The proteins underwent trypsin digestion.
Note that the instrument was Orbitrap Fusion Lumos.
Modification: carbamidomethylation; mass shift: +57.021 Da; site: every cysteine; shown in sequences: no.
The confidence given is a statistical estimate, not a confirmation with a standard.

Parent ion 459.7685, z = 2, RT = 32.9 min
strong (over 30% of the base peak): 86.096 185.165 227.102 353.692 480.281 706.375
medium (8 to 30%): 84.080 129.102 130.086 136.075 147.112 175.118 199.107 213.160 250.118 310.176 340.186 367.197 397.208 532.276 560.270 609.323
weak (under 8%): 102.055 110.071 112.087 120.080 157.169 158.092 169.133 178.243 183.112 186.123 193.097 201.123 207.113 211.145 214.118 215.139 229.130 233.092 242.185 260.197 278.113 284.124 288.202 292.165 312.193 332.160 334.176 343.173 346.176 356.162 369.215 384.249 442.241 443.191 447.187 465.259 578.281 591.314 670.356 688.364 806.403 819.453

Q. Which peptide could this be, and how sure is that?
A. VLPEIGYK 99%

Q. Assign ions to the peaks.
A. 185.165: a2, 706.375: y6, 86.096: Imm-L/I, 353.692: y6++, 480.281: y4, 227.102: PE internal, 367.197: y3, 129.102: y1-H2O, 609.323: y5, 213.160: b2, 147.112: y1, 136.075: Imm-Y, 199.107: PE-CO internal, 397.208: PEIG internal, 310.176: y2, 340.186: LPE internal, 130.086: y1-NH3, 84.080: Imm-K-NH3, 560.270: PEIGY internal, 591.314: y5-H2O, 688.364: y6-H2O, 819.453: y7, 292.165: y2-H2O, 334.176: IGY internal, 102.055: Imm-E, 211.145: LP internal

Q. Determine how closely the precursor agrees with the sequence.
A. With a calculated m/z of 459.7684, the error comes to +0.2 ppm.

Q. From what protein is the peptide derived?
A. Outer membrane protein beta-barrel domain-containing protein (CTI16_07060, A0A2G8I5Q7), residues 45 to 52 (not unique: other genes encoding it, 7).

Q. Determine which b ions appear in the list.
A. b2.

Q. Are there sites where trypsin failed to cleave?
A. None.